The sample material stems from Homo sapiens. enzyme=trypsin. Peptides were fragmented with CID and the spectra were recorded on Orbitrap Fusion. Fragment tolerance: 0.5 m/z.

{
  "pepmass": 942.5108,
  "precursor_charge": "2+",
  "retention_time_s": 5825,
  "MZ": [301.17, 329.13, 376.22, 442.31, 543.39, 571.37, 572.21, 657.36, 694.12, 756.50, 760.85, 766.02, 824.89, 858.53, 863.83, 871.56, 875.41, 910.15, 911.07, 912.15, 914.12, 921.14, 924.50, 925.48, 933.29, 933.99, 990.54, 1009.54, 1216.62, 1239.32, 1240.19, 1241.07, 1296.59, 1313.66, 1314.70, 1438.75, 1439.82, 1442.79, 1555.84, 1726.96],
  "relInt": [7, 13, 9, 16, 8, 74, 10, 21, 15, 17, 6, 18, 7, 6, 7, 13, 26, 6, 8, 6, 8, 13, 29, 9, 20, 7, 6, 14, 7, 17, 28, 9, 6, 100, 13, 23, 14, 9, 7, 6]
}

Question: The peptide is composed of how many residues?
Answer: Its length is 12 residues.

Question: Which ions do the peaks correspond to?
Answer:
  1313.66 y9
  571.37 b3
  875.41 y5
  657.36 y9^2
  933.29 prec-H2O^2
  442.31 b2
  1009.54 b7
  329.13 b1
  1314.70 y9 iso1
  572.21 b3 iso1
  376.22 y1
  1442.79 y10
  543.39 a3
  1555.84 y11
  1216.62 y8
  301.17 a1
  990.54 y6
  1296.59 y9-NH3
  858.53 y5-NH3

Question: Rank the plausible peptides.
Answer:
1) (tmt)-VLEPPEDQENQK(tmt) (99%)